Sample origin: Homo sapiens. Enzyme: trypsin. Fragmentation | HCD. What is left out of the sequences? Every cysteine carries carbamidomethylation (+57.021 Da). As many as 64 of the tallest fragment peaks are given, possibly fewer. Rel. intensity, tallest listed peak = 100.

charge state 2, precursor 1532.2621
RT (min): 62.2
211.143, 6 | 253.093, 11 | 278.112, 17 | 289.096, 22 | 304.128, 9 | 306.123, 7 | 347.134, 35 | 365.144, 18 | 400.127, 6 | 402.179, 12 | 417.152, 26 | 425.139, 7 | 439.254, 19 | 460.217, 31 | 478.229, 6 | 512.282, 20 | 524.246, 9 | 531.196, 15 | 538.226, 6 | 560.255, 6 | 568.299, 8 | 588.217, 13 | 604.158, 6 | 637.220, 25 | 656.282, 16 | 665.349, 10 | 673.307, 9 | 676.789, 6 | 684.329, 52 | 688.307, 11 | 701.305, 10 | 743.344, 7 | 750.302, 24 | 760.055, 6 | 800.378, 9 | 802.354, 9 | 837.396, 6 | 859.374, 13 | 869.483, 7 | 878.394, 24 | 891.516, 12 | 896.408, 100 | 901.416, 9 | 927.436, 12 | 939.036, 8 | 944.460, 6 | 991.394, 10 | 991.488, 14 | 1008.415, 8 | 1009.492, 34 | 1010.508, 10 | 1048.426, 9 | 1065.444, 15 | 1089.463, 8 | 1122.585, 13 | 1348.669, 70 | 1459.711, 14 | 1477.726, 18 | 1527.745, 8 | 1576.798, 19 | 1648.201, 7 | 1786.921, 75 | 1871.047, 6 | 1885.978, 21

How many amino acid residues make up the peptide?
A total of 27 residues.

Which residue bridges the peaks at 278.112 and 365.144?
Peak-to-peak difference 87.032; matches serine (S), residue mass 87.032.

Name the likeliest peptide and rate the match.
{"(+43.01)-YASICQQNGIVPIVEPEILPDGDHDLK": "99%"}

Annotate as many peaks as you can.
211.143 is PI internal; 253.093 is DH internal; 278.112 is b2; 289.096 is CQ internal; 347.134 is b3-H2O; 365.144 is b3; 402.179 is ICQ internal; 417.152 is CQQ internal; 425.139 is DGDH internal; 439.254 is PIVE internal; 460.217 is b4-H2O; 478.229 is b4; 512.282 is y4; 531.196 is CQQN internal; 637.220 is PDGDHD internal; 665.349 is PIVEPE internal; 684.329 is y6; 878.394 is y8-H2O; 896.408 is y8; 991.394 is b8-NH3; 991.488 is y9-H2O; 1008.415 is b8; 1009.492 is y9; 1065.444 is b9; 1122.585 is y10; 1348.669 is y12; 1459.711 is y13-H2O; 1477.726 is y13; 1576.798 is y14; 1786.921 is y16; 1885.978 is y17

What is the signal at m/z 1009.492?
m/z 1009.492 is identified as y9, representing the last 9 residues (LPDGDHDLK), charge 1+.

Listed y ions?
y4, y6, y8, y9, y10, y12, y13, y14, y16 and y17.